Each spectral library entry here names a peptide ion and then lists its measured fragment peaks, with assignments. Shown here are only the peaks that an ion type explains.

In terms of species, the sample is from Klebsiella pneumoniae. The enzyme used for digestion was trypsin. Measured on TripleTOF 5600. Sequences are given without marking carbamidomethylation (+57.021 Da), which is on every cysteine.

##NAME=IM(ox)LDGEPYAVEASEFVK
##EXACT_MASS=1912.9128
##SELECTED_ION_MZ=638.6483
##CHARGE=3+
mz | rel_int | ion
---: | ---: | ---:
979.5272 | 0.32 | y9+
809.4028 | 0.60 | y7+
680.3597 | 0.40 | y6+
675.3002 | 0.60 | b6+
657.2832 | 0.32 | b6-H2O+
611.3056 | 0.44 | y11-H2O++
609.3285 | 0.40 | y5+
433.1750 | 0.32 | int M(ox)LDG
417.1633 | 0.32 | int EASE
374.2036 | 0.32 | b3+
332.1579 | 0.46 | int PYA
300.1559 | 0.32 | int AVE
261.1262 | 1.00 | b2+
147.1102 | 0.45 | y1+
86.0941 | 0.68 | imm L/I
END
P(correct): 99%